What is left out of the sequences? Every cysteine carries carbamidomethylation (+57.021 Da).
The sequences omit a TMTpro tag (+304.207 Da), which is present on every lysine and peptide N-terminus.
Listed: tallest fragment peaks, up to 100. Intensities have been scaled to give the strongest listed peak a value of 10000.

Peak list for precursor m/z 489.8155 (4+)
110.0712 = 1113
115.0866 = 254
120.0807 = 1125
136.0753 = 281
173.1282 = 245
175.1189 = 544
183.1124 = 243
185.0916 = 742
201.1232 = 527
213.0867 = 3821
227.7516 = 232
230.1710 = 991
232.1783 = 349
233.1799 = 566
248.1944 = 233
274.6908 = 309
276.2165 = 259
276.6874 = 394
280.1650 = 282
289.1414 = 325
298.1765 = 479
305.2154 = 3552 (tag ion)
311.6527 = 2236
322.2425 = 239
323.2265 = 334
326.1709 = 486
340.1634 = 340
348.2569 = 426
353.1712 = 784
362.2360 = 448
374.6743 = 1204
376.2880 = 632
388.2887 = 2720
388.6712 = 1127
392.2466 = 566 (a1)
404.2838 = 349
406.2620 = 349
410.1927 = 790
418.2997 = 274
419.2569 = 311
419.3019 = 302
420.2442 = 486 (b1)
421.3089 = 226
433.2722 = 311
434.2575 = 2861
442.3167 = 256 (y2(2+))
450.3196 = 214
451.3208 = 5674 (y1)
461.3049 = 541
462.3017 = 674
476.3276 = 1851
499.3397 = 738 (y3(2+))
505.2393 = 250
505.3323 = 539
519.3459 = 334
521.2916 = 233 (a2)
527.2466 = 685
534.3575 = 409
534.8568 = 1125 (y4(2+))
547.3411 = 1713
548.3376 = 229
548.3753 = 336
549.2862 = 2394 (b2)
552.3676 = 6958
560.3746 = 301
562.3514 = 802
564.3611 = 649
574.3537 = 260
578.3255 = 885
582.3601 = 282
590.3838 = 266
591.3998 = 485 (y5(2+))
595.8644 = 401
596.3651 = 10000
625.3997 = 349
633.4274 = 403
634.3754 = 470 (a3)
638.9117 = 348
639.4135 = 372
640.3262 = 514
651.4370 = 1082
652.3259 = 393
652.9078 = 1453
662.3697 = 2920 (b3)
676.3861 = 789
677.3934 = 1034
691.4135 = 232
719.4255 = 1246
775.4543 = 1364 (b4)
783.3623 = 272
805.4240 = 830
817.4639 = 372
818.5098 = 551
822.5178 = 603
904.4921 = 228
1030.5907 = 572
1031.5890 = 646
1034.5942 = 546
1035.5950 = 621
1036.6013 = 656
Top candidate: DEILLANKK (near certain, 99%)
Modified residues: only the fixed ones
Monoisotopic mass: 1955.2237 Da
Precursor mass error: +4.7 ppm
Share of listed intensity explained: 22%
Backbone bonds with an ion: 8 of 8
Source protein: Delta-1-pyrroline-5-carboxylate synthase (ALDH18A1, P54886)
Residues: 401-409
Species: Homo sapiens
Neutral mass: 1955.233 Da

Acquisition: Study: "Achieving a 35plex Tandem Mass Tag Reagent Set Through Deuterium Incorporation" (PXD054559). Material from Homo sapiens was analysed. The proteins had been digested by trypsin. The peptide ions were fragmented by HCD.